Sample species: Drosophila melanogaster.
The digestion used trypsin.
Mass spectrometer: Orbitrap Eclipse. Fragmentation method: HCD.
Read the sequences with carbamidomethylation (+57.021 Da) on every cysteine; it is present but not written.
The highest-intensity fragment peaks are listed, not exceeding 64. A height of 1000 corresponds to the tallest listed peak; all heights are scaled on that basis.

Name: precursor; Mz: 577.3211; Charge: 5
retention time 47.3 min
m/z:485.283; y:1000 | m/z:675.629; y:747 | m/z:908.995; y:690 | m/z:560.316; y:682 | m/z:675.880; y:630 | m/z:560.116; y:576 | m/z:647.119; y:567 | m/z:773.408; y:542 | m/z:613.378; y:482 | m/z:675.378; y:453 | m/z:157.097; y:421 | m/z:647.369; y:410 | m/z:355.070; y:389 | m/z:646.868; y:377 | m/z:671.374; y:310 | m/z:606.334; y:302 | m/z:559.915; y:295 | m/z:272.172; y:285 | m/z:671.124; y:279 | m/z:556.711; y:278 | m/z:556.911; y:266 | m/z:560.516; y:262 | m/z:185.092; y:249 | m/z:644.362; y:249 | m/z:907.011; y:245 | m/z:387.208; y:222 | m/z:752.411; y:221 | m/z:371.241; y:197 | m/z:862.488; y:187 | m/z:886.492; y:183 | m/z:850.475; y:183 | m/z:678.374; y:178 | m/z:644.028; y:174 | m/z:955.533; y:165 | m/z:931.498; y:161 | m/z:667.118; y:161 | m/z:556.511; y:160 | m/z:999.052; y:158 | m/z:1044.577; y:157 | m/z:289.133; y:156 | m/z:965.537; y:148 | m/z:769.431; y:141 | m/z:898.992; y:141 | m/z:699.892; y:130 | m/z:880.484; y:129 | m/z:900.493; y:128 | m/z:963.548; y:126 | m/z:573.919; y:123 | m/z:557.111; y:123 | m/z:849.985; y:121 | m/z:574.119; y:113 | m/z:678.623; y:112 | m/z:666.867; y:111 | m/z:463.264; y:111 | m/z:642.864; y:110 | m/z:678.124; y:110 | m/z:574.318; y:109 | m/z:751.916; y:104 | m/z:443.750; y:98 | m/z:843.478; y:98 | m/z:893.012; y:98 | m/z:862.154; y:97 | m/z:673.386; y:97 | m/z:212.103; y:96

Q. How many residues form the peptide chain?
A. 26 residues long.

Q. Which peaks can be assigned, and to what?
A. y2 = 272.172; y3 = 371.241; y4 = 485.283; y5 = 613.378; y6 = 773.408; y6++ = 387.208; y7 = 886.492; y7++ = 443.750; y12++ = 751.916; y15++ = 880.484; y16++ = 908.995; y16+++ = 606.334; y17++ = 965.537; y17+++ = 644.028; y23+++ = 862.154; y25^5 = 559.915; b2 = 185.092; b19++ = 999.052; a2 = 157.097; prec-NH3^5 = 573.919; y25^5 isotope = 560.116; y25^5 2nd isotope = 560.316; y25^5 3rd isotope = 560.516; prec-NH3^5 isotope = 574.119; prec-NH3^5 2nd isotope = 574.318; y17+++ isotope = 644.362; y23+++ isotope = 862.488

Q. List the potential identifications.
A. {"SPNGTIRNILGGTVFREAIICKNVPR": 0.99}